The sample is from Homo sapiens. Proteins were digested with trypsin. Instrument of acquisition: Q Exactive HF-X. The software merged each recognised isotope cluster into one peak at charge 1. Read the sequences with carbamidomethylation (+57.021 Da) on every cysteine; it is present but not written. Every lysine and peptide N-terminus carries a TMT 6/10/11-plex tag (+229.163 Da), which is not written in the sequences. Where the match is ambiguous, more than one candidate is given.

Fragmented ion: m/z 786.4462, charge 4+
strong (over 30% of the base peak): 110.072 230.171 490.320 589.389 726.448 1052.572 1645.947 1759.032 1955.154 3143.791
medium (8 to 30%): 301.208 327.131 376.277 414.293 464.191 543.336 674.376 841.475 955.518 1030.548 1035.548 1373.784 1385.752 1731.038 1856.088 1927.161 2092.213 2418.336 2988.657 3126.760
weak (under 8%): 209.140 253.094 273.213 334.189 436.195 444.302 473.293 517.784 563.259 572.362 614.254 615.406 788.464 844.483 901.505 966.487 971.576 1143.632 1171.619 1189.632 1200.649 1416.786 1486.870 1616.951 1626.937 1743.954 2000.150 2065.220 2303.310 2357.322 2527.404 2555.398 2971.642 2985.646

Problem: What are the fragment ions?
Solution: 376.28 -> y1, 490.32 -> y2, 589.39 -> y3, 726.45 -> y4, 841.48 -> y5, 955.52 -> y6, 1052.57 -> y7, 1189.63 -> y8, 1385.75 -> y10, 1856.09 -> y12, 2000.15 -> y14, 301.21 -> b1, 414.29 -> b2, 543.34 -> b3, 674.38 -> b4, 844.48 -> b6, 901.51 -> b7, 1030.55 -> b8, 1143.63 -> b9, 1200.65 -> b10, 473.29 -> y2-NH3, 572.36 -> y3-NH3, 1035.55 -> y7-NH3, 517.78 -> y7-H2O^2, 1171.62 -> y8-H2O, 1626.94 -> b12-H2O, 273.21 -> a1, 253.09 -> internal DH, 327.13 -> internal PND, 334.19 -> internal PVH, 464.19 -> internal HPND, 563.26 -> internal PNDHV, 615.41 -> internal LGSK, 110.07 -> H immonium, 230.17 -> tag ion

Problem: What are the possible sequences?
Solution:
* AIEMLGGELGSKIPVHPNDHVNK | very high